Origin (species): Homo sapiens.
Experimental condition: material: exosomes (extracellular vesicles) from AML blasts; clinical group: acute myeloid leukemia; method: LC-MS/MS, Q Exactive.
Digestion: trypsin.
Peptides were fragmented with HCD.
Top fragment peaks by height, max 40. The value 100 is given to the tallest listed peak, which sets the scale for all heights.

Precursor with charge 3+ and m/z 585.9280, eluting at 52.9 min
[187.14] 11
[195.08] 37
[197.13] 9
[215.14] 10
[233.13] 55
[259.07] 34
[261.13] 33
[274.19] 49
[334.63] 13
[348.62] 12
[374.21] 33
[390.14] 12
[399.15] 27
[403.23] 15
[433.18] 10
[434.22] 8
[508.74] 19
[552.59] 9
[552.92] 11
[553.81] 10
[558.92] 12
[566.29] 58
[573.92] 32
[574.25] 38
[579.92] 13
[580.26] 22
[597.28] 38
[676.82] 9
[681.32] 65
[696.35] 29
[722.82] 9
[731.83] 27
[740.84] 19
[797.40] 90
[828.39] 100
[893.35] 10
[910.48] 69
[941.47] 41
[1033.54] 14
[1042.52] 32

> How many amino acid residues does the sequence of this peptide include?
The peptide has 14 residues.

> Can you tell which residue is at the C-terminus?
Residue: arginine (R).

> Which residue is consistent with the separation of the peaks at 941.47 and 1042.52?
Spacing 101.05 -> threonine (T), residue mass 101.05.

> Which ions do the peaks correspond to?
274.19 = y2, 403.23 = y3, 566.29 = y4, 681.32 = y5, 828.39 = y6, 941.47 = y7, 1042.52 = y8, 740.84 = y12++, 731.83 = y12-H2O++, 259.07 = b2-NH3, 348.62 = b6-H2O++, 399.15 = b7-H2O++, 579.92 = precursor-H2O+++, 580.26 = precursor-NH3+++, 187.14 = internal TL-CO, 197.13 = internal TL-H2O, 215.14 = internal TL

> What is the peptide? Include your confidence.
1. QM[Oxidation]EDGHTLFDYEVR - 0.99

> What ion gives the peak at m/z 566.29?
The peak at m/z 566.29 is the ion y4, which here means the last 4 residues (YEVR), charge 1+.

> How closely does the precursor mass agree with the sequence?
From the calculated m/z, 585.9263, an error of +2.9 ppm follows.

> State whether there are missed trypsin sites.
None were missed.